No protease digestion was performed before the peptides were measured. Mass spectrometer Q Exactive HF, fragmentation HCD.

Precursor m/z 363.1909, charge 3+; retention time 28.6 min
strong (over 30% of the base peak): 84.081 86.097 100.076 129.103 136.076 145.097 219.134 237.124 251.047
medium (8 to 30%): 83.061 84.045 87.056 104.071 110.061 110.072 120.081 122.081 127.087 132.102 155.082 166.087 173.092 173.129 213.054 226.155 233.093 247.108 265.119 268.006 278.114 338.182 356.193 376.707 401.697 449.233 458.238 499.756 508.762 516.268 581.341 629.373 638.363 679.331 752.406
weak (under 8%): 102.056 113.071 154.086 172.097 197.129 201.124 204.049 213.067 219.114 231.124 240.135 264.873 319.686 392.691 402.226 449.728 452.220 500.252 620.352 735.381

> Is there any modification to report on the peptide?
Nope.

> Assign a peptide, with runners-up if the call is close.
ATYNGPKHSL - secure

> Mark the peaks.
132.102 -> y1, 219.134 -> y2, 356.193 -> y3, 581.341 -> y5, 638.363 -> y6, 319.686 -> y6^2, 752.406 -> y7, 376.707 -> y7^2, 458.238 -> y8^2, 508.762 -> y9^2, 173.092 -> b2, 201.124 -> y2-H2O, 338.182 -> y3-H2O, 620.352 -> y6-H2O, 735.381 -> y7-NH3, 449.233 -> y8-H2O^2, 449.728 -> y8-NH3^2, 499.756 -> y9-H2O^2, 500.252 -> y9-NH3^2, 155.082 -> b2-H2O, 145.097 -> a2, 226.155 -> int(PK), 237.124 -> int(TY-CO), 247.108 -> int(TY-H2O), 265.119 -> int(TY), 278.114 -> int(YN), 84.081 -> Imm-K-NH3, 86.097 -> Imm-L/I, 87.056 -> Imm-N, 110.072 -> Imm-H, 136.076 -> Imm-Y

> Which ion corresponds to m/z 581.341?
The peak at m/z 581.341 belongs to y5, i.e. the last 5 residues (PKHSL), charge 1+.

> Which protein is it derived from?
Transcription initiation factor TFIID subunit 1-like (TAF1L, Q8IZX4), residues 1476 to 1485 (other genes whose proteins hold it: 1).

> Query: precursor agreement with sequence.
Calculated m/z 363.1892 implies an error of +4.6 ppm.